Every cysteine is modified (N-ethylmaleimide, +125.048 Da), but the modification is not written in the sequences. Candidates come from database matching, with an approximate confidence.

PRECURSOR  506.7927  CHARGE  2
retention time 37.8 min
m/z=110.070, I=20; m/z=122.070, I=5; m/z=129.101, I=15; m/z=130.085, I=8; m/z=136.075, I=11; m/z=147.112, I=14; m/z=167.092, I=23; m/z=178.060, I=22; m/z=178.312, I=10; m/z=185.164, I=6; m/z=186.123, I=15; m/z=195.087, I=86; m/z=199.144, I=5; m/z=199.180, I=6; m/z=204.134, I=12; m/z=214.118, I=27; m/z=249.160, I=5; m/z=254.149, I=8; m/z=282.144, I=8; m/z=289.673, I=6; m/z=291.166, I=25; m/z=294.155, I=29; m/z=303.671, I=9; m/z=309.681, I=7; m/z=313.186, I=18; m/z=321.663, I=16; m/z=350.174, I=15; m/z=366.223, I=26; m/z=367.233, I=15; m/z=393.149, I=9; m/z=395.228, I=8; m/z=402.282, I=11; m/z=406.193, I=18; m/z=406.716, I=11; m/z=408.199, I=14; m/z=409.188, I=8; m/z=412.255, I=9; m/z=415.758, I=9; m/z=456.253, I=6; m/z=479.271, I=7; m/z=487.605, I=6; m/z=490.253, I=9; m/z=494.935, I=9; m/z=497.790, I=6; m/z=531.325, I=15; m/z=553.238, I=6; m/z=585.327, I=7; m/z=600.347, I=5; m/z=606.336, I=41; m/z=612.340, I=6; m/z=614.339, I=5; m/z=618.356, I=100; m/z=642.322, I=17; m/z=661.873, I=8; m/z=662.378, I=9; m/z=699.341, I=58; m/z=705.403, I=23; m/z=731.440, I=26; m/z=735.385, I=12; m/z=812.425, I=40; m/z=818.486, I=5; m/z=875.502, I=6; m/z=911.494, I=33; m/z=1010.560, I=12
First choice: [Gln->pyro-Glu]-QAVISEVRK [very high, 99%]
Mods: cyclisation to pyroglutamate on the N-terminus | Formula: C44H77N13O14 | Monoisotopic mass: 1011.5713 Da | Mass error: -0.4 ppm | Matched intensity: 27% | Bond coverage: 6 of 8
Explained peaks: 129.101 = y1-H2O | 130.085 = y1-NH3 | 147.112 = y1 | 254.149 = a3 | 282.144 = b3 | 309.681 = y5++ | 366.223 = y6++ | 367.233 = a4 | 395.228 = b4 | 402.282 = y3 | 415.758 = y7++ | 497.790 = p-H2O++ | 531.325 = y4 | 600.347 = y5-H2O | 618.356 = y5 | 731.440 = y6
Apparently also in the isolation window: GHVNVVVIGHVDSGK/3 at m/z 506.28, with 195.087 = b2 | 204.134 = y2 | 291.166 = y3 | 294.155 = b3 | 406.193 = y4 | 408.199 = b4 | 606.336 = b6 | 642.322 = y6 | 699.341 = y7 | 705.403 = b7 | 812.425 = y8 | 818.486 = b8 | 875.502 = b9 | 911.494 = y9 | 1010.560 = y10

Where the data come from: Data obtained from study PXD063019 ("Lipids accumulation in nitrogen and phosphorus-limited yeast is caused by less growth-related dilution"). Organisms in this study: Yarrowia lipolytica and Rhodotorula toruloides. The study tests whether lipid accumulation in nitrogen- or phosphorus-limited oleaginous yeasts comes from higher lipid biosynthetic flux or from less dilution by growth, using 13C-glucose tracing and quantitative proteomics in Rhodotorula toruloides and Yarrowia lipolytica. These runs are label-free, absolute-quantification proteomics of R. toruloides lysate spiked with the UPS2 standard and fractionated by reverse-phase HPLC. Experimental condition: strain: IFO0880; material: cells; method: label-free data-dependent acquisition, Orbitrap Fusion Lumos. The proteins underwent trypsin digestion. Fragmentation by HCD.